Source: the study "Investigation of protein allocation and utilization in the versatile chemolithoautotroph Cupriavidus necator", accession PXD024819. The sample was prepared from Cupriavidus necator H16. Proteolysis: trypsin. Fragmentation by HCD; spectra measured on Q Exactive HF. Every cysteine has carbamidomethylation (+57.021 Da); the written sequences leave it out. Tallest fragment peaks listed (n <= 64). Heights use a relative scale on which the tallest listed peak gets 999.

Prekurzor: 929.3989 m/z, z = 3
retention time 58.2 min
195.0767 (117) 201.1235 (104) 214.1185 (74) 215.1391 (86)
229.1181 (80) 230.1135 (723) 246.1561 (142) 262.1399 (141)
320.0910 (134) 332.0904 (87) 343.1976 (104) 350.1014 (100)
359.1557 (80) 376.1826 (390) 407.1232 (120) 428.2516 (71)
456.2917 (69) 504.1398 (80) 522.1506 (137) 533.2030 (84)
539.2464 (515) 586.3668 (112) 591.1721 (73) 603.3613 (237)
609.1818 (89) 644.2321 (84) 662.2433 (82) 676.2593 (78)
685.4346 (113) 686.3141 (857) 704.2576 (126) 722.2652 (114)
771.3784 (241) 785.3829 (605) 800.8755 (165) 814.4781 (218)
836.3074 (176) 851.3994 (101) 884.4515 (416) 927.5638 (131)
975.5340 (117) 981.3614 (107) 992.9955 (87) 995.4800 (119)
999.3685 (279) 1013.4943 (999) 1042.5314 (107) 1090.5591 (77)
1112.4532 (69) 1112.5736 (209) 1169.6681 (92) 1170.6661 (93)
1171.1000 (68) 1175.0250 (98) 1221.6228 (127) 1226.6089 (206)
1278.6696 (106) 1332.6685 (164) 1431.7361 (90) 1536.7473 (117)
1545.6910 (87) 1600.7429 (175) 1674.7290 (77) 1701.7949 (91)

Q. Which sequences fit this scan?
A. {"DSM[+15.9949]GDSLNYLEDGM[+15.9949]NVEVVFYNDK": 0.99}

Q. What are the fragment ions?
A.
262.1399 y_2
376.1826 y_3
539.2464 y_4
686.3141 y_5
785.3829 y_6
884.4515 y_7
1013.4943 y_8
1226.6089 y_10
1545.6910 y_13
1674.7290 y_14
350.1014 b_3
407.1232 b_4
522.1506 b_5
609.1818 b_6
722.2652 b_7
836.3074 b_8
999.3685 b_9
1112.4532 b_10
359.1557 y_3-NH3
995.4800 y_8-H2O
332.0904 b_3-H2O
504.1398 b_5-H2O
591.1721 b_6-H2O
704.2576 b_7-H2O
981.3614 b_9-H2O
201.1235 internal SL
214.1185 internal NV
229.1181 internal VE
320.0910 internal M[+15.9949]GD

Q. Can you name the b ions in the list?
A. b3, b4, b5, b6, b7, b8, b9 and b10.

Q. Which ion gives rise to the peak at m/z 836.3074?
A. m/z 836.3074 is assigned as b_8, that is, the first 8 residues (DSMGDSLN), charge 1+.

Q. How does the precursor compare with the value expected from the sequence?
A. The calculated value is m/z 929.3984, and the resulting error is +0.5 ppm.

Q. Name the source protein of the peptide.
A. Elongation factor P (efp, Q0K8N9), residues 95 to 118.